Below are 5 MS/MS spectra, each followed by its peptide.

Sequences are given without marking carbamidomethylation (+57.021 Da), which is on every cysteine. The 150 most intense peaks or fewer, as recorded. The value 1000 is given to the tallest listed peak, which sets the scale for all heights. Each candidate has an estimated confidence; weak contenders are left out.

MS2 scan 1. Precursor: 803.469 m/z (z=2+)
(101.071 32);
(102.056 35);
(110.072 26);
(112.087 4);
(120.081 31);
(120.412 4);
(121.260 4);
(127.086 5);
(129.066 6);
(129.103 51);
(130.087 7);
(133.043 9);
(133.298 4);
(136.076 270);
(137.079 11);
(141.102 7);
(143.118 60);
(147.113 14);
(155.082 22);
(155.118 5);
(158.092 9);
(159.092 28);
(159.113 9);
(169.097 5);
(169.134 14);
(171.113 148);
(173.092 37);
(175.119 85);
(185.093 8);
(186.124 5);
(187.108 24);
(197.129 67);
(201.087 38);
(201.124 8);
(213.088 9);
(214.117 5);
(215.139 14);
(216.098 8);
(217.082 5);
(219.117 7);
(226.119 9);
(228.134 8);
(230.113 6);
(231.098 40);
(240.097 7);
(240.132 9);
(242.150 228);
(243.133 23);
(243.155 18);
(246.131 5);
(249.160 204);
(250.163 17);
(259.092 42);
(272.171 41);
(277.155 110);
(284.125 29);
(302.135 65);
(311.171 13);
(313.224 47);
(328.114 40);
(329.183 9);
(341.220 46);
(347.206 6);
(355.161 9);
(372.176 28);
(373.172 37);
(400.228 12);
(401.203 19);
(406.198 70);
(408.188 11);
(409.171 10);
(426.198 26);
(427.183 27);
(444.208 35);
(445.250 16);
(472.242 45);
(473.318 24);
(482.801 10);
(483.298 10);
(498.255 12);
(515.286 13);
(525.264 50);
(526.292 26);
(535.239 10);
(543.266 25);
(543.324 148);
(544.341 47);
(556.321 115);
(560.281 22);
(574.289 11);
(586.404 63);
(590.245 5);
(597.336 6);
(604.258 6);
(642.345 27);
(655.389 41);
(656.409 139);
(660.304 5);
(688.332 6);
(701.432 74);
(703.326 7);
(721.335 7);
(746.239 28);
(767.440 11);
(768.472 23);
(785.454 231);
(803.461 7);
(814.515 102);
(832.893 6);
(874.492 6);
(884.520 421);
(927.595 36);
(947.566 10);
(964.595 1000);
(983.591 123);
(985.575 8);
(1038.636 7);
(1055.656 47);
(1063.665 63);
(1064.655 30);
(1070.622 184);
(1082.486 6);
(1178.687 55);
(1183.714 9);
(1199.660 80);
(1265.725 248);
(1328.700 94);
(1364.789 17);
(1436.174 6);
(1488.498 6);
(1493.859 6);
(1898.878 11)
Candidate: VAAVSDVPVLVGVQPR
Match confidence: high
Could also be: none close
Modified residues: none
Formula: C72H124N20O21
Share of listed intensity explained: 41%
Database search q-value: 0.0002
Source protein: Golgi/lysosome glycoprotein 1 (Tb08.26N11.310, Q581Z5)
Protein's organism: Trypanosoma brucei
Labelled peaks: 964.595 -> y9; 1265.725 -> y12; 242.150 -> b3; 171.113 -> b2; 556.321 -> y5; 175.119 -> y1; 302.135 -> internal VSD; 1063.665 -> y10; 143.118 -> a2; 1178.687 -> y11; 525.264 -> b6-H2O; 313.224 -> a4; 341.220 -> b4; 272.171 -> y2; 655.389 -> y6; 373.172 -> internal AVSD; 101.071 -> imm. Q; 284.125 -> internal VSD-H2O; 642.345 -> b7; 768.472 -> y7; 401.203 -> internal VSDV; 243.155 -> b3 iso1; 1364.789 -> y13; 400.228 -> y3; 483.298 -> y9++ iso1; 947.566 -> y9-NH3; 482.801 -> y9++; 329.183 -> internal AAVS; 158.092 -> y1-NH3; 112.087 -> imm. R-NH3

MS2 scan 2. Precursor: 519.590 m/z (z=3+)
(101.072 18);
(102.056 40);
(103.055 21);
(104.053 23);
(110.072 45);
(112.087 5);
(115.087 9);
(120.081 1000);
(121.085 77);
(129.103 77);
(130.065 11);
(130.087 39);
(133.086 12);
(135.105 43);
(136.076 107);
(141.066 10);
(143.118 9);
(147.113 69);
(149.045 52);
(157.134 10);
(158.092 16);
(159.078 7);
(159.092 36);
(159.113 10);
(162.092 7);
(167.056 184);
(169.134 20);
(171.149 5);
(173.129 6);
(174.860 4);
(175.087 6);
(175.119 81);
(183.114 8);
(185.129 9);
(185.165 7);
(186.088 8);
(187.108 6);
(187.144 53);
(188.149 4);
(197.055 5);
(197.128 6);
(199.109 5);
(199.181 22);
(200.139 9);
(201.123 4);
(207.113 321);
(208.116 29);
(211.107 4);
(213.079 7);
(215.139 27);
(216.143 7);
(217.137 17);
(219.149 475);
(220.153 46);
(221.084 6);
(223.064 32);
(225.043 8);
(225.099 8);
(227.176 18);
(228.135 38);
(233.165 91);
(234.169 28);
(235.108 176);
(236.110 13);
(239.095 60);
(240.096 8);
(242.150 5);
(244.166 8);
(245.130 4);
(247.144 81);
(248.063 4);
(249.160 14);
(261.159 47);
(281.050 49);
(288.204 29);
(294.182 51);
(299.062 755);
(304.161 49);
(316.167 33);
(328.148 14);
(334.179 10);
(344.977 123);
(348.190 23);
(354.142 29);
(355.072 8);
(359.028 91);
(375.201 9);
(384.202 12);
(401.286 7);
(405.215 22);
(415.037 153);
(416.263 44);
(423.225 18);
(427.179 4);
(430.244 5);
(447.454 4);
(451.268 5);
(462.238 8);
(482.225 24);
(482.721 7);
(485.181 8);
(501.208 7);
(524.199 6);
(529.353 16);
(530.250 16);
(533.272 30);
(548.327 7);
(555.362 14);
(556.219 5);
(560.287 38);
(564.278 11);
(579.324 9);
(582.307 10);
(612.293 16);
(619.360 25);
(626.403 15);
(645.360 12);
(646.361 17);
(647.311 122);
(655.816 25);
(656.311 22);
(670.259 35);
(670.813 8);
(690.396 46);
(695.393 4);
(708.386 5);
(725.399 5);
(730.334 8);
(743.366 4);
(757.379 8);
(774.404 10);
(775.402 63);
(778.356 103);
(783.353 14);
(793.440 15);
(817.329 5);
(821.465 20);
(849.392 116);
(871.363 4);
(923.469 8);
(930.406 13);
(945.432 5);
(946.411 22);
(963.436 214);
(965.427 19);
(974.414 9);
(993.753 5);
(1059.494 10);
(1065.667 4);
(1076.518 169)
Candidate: FVSFLNAMSHEFK
Match confidence: high
Could also be: none close
Modified residues: none
Formula: C73H105N17O19S
Share of listed intensity explained: 57%
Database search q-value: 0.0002
Source protein: GTPase activating protein, putative (Tb10.6k15.2930, Q38AJ6)
Protein's organism: Trypanosoma brucei
Labelled peaks: 120.081 -> imm. F; 219.149 -> a2; 207.113 -> internal SF-CO; 963.436 -> y8; 235.108 -> internal SF; 1076.518 -> y9; 647.311 -> y5; 849.392 -> y7; 778.356 -> y6; 233.165 -> internal FL-CO; 247.144 -> b2; 129.103 -> y1-H2O; 121.085 -> imm. F iso1; 147.113 -> y1; 294.182 -> y2; 261.159 -> internal FL; 220.153 -> a2 iso1; 110.072 -> imm. H; 102.056 -> imm. E; 130.087 -> y1-NH3; 228.135 -> internal LN; 560.287 -> y4; 316.167 -> b3-H2O; 354.142 -> internal SHE; 208.116 -> internal SF-CO iso1; 234.169 -> internal FL-CO iso1; 655.816 -> y11++; 482.225 -> y8++; 104.053 -> imm. M; 348.190 -> internal SFL; 946.411 -> y8-NH3; 405.215 -> y3-H2O; 423.225 -> y3; 158.092 -> internal NA-CO; 530.250 -> y9-NH3++; 612.293 -> y10++; 236.110 -> internal SF iso1; 159.113 -> internal VS-CO; 1059.494 -> y9-NH3; 334.179 -> b3; 200.139 -> internal LN-CO; 375.201 -> internal FLN; 225.099 -> internal SH; 485.181 -> internal MSHE; 186.088 -> internal NA; 462.238 -> internal SFLN; 501.208 -> internal SHEF; 187.108 -> internal VS; 945.432 -> y8-H2O; 427.179 -> internal AMSH

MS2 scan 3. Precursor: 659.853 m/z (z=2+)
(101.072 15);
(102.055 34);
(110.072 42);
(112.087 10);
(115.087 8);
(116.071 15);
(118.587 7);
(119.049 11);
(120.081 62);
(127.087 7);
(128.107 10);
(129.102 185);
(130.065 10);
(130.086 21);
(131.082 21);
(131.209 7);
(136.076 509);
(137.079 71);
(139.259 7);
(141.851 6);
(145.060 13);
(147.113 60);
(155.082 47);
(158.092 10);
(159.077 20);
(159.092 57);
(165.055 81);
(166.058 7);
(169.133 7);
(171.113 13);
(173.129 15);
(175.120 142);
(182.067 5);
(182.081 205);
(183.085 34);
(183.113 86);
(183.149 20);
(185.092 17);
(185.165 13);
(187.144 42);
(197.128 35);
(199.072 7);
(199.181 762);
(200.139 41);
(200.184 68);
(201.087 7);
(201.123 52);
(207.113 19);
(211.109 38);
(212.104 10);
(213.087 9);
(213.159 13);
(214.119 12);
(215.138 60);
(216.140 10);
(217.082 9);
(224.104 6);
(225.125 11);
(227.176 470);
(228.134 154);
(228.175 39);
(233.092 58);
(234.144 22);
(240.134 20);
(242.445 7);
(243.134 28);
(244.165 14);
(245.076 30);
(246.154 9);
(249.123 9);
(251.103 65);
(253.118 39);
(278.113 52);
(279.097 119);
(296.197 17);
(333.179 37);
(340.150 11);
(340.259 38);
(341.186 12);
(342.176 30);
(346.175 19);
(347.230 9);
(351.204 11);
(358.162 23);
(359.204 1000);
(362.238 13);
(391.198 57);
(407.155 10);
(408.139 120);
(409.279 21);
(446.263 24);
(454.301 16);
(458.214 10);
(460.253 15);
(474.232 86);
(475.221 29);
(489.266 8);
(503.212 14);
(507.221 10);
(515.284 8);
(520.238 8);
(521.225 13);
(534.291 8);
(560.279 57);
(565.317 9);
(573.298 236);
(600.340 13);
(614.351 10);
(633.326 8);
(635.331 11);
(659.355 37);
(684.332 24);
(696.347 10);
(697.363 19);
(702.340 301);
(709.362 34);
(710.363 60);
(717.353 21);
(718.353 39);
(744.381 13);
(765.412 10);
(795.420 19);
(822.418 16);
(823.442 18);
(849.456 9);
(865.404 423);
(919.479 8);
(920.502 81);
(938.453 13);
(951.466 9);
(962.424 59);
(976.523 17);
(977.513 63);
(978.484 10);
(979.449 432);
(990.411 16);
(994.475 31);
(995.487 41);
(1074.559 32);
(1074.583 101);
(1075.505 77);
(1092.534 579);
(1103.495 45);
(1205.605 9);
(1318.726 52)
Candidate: LILNYEVDPSR
Match confidence: high
Could also be: none close
Modified residues: none
Formula: C59H95N15O19
Share of listed intensity explained: 64%
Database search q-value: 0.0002
Source protein: Hydroxymethylglutaryl-CoA synthase (Tb08.11J15.640, Q57YL2)
Protein's organism: Trypanosoma brucei
Labelled peaks: 359.204 -> y3; 199.181 -> a2; 1092.534 -> y9; 136.076 -> imm. Y; 227.176 -> b2; 979.449 -> y8; 865.404 -> y7; 702.340 -> y6; 573.298 -> y5; 228.134 -> internal LN; 175.120 -> y1; 474.232 -> y4; 1075.505 -> y9-NH3; 137.079 -> imm. Y iso1; 200.184 -> a2 iso1; 962.424 -> y8-NH3; 391.198 -> internal LNY; 278.113 -> internal NY; 200.139 -> internal LN-CO; 340.259 -> b3; 102.055 -> imm. E; 342.176 -> y3-NH3; 684.332 -> y6-H2O; 185.092 -> internal PS; 454.301 -> b4; 600.340 -> b5-NH3; 407.155 -> internal NYE; 158.092 -> y1-NH3; 112.087 -> imm. R-NH3; 1205.605 -> y10; 213.087 -> internal DP; 520.238 -> internal LNYE

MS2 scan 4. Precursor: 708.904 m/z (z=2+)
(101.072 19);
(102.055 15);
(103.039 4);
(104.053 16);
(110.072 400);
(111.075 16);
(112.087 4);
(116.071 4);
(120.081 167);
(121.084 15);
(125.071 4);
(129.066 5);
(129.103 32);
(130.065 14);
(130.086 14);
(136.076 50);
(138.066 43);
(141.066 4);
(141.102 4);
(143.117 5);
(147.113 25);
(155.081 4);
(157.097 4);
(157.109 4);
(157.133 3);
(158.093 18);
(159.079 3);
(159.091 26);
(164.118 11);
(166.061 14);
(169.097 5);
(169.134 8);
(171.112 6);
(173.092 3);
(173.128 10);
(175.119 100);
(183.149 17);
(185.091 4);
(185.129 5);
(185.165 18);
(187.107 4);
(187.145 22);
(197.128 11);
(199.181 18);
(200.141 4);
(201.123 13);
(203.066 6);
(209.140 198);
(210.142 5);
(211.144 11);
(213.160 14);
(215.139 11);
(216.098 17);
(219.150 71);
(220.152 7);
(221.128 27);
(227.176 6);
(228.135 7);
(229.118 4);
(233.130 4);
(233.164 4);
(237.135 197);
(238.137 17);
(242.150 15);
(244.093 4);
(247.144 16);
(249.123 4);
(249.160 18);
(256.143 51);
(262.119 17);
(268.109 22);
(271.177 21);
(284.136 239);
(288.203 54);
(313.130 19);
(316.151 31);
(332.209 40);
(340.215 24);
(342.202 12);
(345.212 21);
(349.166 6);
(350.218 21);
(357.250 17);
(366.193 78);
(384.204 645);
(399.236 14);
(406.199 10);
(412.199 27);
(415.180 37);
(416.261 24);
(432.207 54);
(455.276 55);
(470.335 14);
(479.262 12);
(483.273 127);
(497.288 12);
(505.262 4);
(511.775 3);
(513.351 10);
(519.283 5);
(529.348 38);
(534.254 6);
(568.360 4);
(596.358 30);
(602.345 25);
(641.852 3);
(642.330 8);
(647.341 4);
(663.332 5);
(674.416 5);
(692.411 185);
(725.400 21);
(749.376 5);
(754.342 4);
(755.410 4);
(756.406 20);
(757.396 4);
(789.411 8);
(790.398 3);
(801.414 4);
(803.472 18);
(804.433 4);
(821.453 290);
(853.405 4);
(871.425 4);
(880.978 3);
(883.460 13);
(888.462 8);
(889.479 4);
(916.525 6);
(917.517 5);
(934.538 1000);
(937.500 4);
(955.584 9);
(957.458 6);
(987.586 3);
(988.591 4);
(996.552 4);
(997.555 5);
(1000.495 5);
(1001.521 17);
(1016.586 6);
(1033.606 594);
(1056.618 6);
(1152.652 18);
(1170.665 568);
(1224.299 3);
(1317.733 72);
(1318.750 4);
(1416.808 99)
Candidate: VFHVLEYLQLR
Match confidence: high
Could also be: none close
Modified residues: none
Formula: C68H105N17O16
Share of listed intensity explained: 80%
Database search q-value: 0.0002
Source protein: Sodium stibogluconate resistance protein (Tb07.27E10.660, Q57ZF5)
Protein's organism: Trypanosoma brucei
Labelled peaks: 934.538 -> y7; 384.204 -> b3; 1033.606 -> y8; 1170.665 -> y9; 110.072 -> imm. H; 821.453 -> y6; 209.140 -> internal HV-CO; 237.135 -> internal HV; 692.411 -> y5; 120.081 -> imm. F; 483.273 -> b4; 175.119 -> y1; 1416.808 -> prec; 366.193 -> b3-H2O; 1317.733 -> y10; 219.150 -> a2; 455.276 -> a4; 288.203 -> y2; 136.076 -> imm. Y; 529.348 -> y4; 596.358 -> b5; 416.261 -> y3; 725.400 -> b6; 350.218 -> internal HVL; 271.177 -> y2-NH3; 101.072 -> imm. Q; 185.165 -> internal VL-CO; 1152.652 -> y9-H2O; 158.093 -> y1-NH3; 238.137 -> internal HV iso1; 247.144 -> b2; 111.075 -> imm. H iso1; 102.055 -> imm. E; 121.084 -> imm. F iso1; 242.150 -> internal LQ; 213.160 -> internal VL; 399.236 -> y3-NH3; 479.262 -> internal HVLE; 497.288 -> internal FHVL; 342.202 -> internal VLE; 406.199 -> internal LEY; 888.462 -> b7; 220.152 -> a2 iso1; 1016.586 -> y8-NH3; 916.525 -> y7-H2O; 534.254 -> internal EYLQ; 917.517 -> y7-NH3; 210.142 -> internal HV-CO iso1; 519.283 -> internal LEYL; 568.360 -> a5; 157.109 -> y1-H2O; 112.087 -> imm. R-NH3; 804.433 -> y6-NH3

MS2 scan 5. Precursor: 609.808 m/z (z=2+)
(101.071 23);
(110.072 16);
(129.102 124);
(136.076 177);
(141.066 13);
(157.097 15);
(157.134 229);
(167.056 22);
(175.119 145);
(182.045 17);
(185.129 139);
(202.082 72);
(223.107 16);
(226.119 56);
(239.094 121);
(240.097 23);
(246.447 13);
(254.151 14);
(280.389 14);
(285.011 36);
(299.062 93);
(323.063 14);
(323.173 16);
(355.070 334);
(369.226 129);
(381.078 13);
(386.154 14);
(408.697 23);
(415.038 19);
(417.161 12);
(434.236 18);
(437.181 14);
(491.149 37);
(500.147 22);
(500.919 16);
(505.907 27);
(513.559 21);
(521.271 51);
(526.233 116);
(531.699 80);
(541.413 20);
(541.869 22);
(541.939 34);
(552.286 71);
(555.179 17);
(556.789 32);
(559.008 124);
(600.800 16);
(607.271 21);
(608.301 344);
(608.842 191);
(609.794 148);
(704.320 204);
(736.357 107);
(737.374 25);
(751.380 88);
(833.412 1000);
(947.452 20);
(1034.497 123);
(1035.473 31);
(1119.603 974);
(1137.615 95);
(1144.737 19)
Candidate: ALSNPQSSSATR
Match confidence: high
Could also be: none close
Modified residues: none
Formula: C48H83N17O20
Share of listed intensity explained: 31%
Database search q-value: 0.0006
Source protein: PSP1 C-terminal domain-containing protein (Tb11.01.6380, Q381W0)
Protein's organism: Trypanosoma brucei
Labelled peaks: 833.412 -> y8; 157.134 -> a2; 175.119 -> y1; 185.129 -> b2; 1034.497 -> y10; 736.357 -> y7; 521.271 -> y5; 408.697 -> y8-NH3++; 101.071 -> imm. Q; 947.452 -> y9; 434.236 -> y4; 600.800 -> prec-H2O++; 254.151 -> b3-H2O

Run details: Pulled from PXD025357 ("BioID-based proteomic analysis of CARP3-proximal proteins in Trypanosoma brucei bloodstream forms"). Organism(s): Trypanosoma brucei. Cleavage enzyme: trypsin. Spectrometer: Q Exactive. Charge deconvolution was applied to those fragments whose charge was readable.